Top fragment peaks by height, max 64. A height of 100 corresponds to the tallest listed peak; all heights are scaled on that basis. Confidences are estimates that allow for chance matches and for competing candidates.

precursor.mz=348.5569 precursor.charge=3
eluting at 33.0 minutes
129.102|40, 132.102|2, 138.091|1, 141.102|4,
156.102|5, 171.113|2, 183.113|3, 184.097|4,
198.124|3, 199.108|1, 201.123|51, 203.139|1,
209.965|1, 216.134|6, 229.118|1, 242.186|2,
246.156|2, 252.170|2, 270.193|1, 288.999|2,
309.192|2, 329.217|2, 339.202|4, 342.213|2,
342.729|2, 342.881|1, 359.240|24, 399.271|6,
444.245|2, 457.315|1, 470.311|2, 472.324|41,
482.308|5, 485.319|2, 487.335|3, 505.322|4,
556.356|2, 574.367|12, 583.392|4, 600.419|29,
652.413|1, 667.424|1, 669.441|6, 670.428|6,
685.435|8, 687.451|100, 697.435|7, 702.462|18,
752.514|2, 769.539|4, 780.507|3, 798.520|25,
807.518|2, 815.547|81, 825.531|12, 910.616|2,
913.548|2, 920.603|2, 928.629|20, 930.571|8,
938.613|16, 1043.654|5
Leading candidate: DIKSKIRAL [0.99]
Chemical formula: C46H86N14O13
Calculated monoisotopic mass: 1042.6499 Da
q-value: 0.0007
From protein: Heat shock 70 kDa protein 4 (HSPA4, P34932)
Residues: 255-263
Organism: Homo sapiens
Residues the ladder does not order: none
Annotated peaks:
y1: 132.102
y2: 203.139
y3: 359.240
y4: 472.324
y5: 600.419
y6: 687.451
y7: 815.547
y8: 928.629
b2: 229.118
b4: 444.245
y3-NH3: 342.213
y5-NH3: 583.392
y6-H2O: 669.441
y6-NH3: 670.428
y7-NH3: 798.520
y7-H2O^2: 399.271
y8-H2O: 910.616
b3-H2O: 339.202
a2: 201.123
a3: 329.217
parent-NH3^3: 342.881
parent: 1043.654
int. KS-H2O: 198.124
int. KS: 216.134
int. IK: 242.186
int. IR: 270.193
int. IKSK: 457.315
int. SKIR: 485.319

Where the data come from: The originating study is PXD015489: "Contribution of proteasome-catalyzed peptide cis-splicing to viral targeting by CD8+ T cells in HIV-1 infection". The biological material was derived from Homo sapiens. These peptides were analyzed without prior protease digestion. Analysis was carried out on Orbitrap Fusion Lumos.